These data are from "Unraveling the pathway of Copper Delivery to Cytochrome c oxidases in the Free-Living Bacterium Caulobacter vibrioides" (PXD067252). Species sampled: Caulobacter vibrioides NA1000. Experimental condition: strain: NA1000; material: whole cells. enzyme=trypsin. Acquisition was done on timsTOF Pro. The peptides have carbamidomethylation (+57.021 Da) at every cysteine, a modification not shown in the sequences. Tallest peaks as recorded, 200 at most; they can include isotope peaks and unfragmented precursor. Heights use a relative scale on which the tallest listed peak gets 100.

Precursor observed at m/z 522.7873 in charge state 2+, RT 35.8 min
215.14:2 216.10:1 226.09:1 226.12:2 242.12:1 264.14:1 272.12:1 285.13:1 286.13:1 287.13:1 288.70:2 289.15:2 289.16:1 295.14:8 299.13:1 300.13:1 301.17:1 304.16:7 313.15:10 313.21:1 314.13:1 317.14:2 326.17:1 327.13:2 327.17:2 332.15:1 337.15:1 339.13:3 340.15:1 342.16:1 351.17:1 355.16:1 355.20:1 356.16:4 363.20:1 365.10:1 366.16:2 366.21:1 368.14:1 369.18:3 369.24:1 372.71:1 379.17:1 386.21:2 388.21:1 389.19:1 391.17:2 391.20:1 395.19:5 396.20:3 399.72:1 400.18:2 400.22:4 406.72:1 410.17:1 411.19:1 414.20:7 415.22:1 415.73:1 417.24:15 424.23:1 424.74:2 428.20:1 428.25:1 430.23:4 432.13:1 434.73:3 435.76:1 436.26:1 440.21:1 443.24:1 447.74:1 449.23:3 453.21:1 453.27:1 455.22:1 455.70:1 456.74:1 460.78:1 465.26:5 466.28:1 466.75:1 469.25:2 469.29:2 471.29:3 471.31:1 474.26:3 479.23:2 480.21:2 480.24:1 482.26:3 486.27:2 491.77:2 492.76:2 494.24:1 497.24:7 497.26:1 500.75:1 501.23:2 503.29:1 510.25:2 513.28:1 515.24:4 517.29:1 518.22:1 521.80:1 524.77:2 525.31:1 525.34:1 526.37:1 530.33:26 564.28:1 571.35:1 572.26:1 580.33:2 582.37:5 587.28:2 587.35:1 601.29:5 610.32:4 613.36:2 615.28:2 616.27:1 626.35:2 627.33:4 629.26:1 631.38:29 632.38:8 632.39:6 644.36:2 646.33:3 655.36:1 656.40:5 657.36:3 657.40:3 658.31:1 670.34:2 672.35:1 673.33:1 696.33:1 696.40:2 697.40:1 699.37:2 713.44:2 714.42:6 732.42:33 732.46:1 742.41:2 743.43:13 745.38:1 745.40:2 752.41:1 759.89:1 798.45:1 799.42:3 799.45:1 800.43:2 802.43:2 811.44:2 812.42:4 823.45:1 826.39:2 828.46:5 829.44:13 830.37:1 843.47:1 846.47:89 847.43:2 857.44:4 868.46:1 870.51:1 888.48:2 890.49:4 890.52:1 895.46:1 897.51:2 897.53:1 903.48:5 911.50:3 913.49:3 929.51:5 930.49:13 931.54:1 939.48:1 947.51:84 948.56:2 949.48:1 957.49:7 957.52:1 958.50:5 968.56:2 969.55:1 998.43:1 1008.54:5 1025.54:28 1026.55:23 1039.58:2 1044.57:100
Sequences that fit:
1. PTNTTLLER - very high
Monoisotopic mass: 1043.5611 Da
Backbone bonds with an ion: 7 of 8
Protein: NAD-specific glutamate dehydrogenase GdhZ (gdhZ, A0A0H3C571)
Taxon: Caulobacter vibrioides
Specificity: one end was not made by the enzyme
Order not shown by the fragments: E8-R9
Annotated peaks:
p	1044.57
y7	846.47
y8	947.51
y6	732.42
y5	631.38
y4	530.33
y3	417.24
y7-17	829.44
y8-17	930.49
b3	313.15
b3-18	295.14
y5 isotope	632.38
b5-18	497.24
b4	414.20
y2	304.16
y6-18	714.42
y8-18^2+	465.26
y8-18	929.51
y7-18	828.46
y3-17	400.22
int(NTTL)	430.23
b6-18	610.32
b5	515.24
y8^2+	474.26
y5-18	613.36
y7-17^2+	415.22
int(TN)	216.10